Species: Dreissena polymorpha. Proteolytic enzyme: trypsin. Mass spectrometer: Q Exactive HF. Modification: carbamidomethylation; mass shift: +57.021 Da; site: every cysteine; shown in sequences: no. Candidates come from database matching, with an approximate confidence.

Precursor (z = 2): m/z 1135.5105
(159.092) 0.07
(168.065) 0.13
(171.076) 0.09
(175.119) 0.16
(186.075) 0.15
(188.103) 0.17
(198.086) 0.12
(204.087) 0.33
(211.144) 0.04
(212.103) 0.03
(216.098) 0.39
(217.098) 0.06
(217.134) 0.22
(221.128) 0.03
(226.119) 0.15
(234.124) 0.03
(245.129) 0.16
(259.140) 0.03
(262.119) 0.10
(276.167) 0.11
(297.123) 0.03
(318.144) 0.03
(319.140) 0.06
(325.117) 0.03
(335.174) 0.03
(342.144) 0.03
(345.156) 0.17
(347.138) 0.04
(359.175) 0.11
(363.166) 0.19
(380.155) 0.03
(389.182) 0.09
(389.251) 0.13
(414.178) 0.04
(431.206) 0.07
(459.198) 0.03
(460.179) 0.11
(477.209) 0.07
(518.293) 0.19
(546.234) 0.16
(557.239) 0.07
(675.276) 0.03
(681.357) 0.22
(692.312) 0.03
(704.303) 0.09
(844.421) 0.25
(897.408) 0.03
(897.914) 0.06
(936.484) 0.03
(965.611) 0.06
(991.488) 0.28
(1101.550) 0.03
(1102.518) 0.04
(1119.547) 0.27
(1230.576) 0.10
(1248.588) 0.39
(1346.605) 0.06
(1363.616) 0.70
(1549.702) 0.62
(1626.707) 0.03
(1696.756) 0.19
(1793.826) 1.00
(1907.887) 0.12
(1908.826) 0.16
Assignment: NTFNPFWDEQFYYEITR
Chance of being right: 99%
Alternative assignments: none
Cleavages seen: 15 of 16; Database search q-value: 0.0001; Protein: C2 domain-containing protein (DPMN_127761, A0A9D4GZK6); Position in protein: 153-169; Organism: Dreissena polymorpha; Observed mass: 2269.006 Da; Stretches of unproven order: N1-T2
Identified fragments:
mz,ion
159.09,W immonium
175.12,y1
188.10,a2
198.09,b2-H2O
212.10,internal NP
216.10,b2
217.13,internal PF-CO
234.12,internal FN-CO
245.13,internal PF
259.14,y2-NH3
262.12,internal FN
276.17,y2
335.17,a3
345.16,b3-H2O
363.17,b3
389.25,y3
431.21,internal PFW
459.20,b4-H2O
460.18,b4-NH3
477.21,b4
518.29,y4
546.23,internal PFWD
557.24,b5-NH3
675.28,internal PFWDE
681.36,y5
704.30,b6-NH3
844.42,y6
897.41,y13 2+
897.91,y13 2+ iso1
991.49,y7
1102.52,y8-NH3
1119.55,y8
1230.58,y9-H2O
1248.59,y9
1363.62,y10
1549.70,y11
1696.76,y12
1793.83,y13